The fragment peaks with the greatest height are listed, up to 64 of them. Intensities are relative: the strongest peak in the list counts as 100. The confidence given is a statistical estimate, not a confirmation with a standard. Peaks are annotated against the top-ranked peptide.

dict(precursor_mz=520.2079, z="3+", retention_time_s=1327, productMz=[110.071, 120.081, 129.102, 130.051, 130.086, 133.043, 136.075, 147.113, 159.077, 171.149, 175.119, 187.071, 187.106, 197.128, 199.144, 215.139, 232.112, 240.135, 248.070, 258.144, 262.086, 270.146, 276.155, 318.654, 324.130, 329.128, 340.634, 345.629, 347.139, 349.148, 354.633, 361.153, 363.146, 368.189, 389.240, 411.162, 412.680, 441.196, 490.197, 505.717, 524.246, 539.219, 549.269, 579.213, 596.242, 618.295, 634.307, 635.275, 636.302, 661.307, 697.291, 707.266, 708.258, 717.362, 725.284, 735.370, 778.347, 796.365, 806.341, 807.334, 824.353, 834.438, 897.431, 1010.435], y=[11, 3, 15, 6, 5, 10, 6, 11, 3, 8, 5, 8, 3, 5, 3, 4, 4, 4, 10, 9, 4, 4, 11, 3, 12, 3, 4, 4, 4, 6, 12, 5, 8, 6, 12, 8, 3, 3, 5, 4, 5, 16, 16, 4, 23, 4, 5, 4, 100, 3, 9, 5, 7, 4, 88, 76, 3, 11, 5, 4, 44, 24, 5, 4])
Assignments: y6 (824.353), Imm-H (110.071), a1 (133.043), Imm-Y (136.075), y4 (524.246), y1 (175.119), y6-NH3 (807.334), y8 (1010.435), y10++ (635.275), a2 (262.086), y8++ (505.717), y6++ (412.680), y7++ (441.196), Imm-F (120.081), y5 (661.307)
Call: C(+57.02)EC(+57.02)VEGYHFSDR
Assignment confidence: very strong, 99%
Could also be: none close
Precursor error: +2.7 ppm
Share of listed intensity explained: 16%
Source protein: Nidogen-1 (Nid1, P10493)
Residues: 734-745
Residues whose order the peaks leave open: C1-E2, C3-V4, F9-D11
Probably co-isolated: DAHSQGEVVSC(+57.02)LEK, charge 3, m/z 520.24; its peaks: y1 (147.113), b2 (187.071), y2 (276.155), b3 (324.130), y3 (389.240), b4 (411.162), b5 (539.219), y4 (549.269), b6 (596.242), y5 (636.302), b7 (725.284), y6 (735.370), y7 (834.438)

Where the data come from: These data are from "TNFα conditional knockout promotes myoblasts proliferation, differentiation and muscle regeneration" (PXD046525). This sample is of Mus musculus origin. The proteins had been digested by trypsin. Fragment spectra were generated by HCD and measured on Orbitrap Exploris 480.